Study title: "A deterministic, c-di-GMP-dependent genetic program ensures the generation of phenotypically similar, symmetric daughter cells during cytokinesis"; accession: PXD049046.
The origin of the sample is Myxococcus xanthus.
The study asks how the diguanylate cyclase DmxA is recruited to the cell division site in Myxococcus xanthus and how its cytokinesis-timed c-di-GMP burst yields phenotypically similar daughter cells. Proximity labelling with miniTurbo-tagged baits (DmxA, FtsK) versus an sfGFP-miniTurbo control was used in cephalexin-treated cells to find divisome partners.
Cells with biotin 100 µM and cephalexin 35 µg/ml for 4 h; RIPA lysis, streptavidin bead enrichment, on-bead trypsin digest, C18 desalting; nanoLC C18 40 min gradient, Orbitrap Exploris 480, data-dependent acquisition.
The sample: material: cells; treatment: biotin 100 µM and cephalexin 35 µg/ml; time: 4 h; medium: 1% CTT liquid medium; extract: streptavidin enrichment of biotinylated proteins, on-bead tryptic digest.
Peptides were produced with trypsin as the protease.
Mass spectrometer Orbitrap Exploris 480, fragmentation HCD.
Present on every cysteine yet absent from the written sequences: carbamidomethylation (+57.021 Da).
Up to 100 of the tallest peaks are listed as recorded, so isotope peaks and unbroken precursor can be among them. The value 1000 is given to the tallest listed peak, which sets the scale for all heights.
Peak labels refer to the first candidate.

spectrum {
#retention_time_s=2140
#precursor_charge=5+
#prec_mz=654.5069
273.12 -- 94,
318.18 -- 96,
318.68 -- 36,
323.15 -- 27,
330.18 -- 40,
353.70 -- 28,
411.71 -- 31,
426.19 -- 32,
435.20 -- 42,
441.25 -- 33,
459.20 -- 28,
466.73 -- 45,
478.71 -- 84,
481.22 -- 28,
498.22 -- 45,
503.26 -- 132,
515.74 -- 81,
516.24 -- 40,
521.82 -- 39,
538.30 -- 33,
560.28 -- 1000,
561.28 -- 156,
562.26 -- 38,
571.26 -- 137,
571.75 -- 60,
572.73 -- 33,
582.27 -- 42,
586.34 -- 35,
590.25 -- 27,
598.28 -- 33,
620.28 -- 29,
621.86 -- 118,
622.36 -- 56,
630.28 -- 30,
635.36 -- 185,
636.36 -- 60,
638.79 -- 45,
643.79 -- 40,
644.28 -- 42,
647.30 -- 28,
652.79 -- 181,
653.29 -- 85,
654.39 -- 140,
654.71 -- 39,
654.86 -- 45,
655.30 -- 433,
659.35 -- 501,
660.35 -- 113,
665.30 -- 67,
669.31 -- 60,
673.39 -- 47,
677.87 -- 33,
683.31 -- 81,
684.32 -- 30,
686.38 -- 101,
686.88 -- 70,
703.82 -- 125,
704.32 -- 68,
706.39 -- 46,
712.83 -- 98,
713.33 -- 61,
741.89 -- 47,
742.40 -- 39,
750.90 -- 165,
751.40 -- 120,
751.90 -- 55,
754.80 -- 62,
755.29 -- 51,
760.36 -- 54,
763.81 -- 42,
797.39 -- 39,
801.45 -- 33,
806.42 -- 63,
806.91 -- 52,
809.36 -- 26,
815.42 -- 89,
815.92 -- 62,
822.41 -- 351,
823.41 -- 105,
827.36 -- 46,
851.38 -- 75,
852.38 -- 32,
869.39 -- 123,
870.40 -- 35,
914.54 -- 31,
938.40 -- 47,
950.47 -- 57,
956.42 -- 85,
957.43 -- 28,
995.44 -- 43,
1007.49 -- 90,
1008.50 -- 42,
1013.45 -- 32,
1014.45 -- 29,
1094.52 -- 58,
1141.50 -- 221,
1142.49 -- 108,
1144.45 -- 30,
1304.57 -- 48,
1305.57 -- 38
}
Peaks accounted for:
y6: 673.39
y7 +Q: 801.45
y8 +I: 914.54
y9 2+ +K: 521.82
y10 2+ +E: 586.34
y11 2+ +A: 621.86
y12 2+ +E: 686.38
y13 2+ +E: 750.90
y14 2+ +E: 815.42
b14 2+: 763.81
y12-NH3 2+: 677.87
y13-H2O 2+: 741.89
y14-H2O 2+: 806.42
y14-NH3 2+: 806.91
b14-H2O 2+: 754.80
b14-NH3 2+: 755.29
y11 2+ 13C: 622.36
y12 2+ 13C: 686.88
y13-H2O 2+ 13C: 742.40
y13 2+ 13C: 751.40
y13 2+ 13C2: 751.90
y14 2+ 13C: 815.92
Candidate: MQM[Oxidation]ALESVDHTAASIEEEAEKIQANELVK with a calcium ion in place of two protons (+37.947 Da); the site is not settled
P(correct): 25%
Not ruled out: M[Oxidation]QMALESVDHTAASIEEEAEKIQANELVK and a calcium ion in place of two protons (+37.947 Da), position not fixed by the fragments 10%
The doubt is over which residue is modified.